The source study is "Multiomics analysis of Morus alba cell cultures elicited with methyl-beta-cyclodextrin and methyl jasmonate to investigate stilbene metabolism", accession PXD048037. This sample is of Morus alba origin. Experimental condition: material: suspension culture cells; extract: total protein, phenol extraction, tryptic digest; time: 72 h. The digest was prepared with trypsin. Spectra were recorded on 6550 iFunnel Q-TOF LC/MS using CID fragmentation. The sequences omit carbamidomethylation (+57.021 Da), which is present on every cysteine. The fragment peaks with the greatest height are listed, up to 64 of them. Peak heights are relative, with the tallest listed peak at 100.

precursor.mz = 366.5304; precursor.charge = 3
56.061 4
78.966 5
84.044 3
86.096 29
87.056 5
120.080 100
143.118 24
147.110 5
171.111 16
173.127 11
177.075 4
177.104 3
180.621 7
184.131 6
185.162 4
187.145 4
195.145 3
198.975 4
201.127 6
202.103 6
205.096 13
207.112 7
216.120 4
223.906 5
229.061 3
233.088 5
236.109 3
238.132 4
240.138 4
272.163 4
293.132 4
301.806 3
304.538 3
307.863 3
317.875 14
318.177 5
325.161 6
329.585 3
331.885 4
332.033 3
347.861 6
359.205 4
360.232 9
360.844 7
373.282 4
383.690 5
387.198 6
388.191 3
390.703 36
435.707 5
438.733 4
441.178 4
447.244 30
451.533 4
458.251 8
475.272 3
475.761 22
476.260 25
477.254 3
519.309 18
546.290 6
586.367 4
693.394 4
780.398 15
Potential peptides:
#1 FGISFADGKR | 99%
Modifications: none
Monoisotopic mass: 1096.5665 Da
Precursor error: +2.6 ppm
Bond coverage: 6 of 9
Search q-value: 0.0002
Order not fixed by the main ion series: S4-F5, G8-R10
Fragment assignments:
120.080,imm. F
390.703,y7^2
447.244,y8^2
86.096,imm. L/I
476.260,y9^2+i
143.118,int GI-CO
475.761,y9^2
171.111,int GI
780.398,y7
205.096,b2
360.232,y3
180.621,y3^2
546.290,y5
387.198,b4-H2O
318.177,b3
438.733,y8-NH3^2
238.132,y4^2
177.104,a2
475.272,y4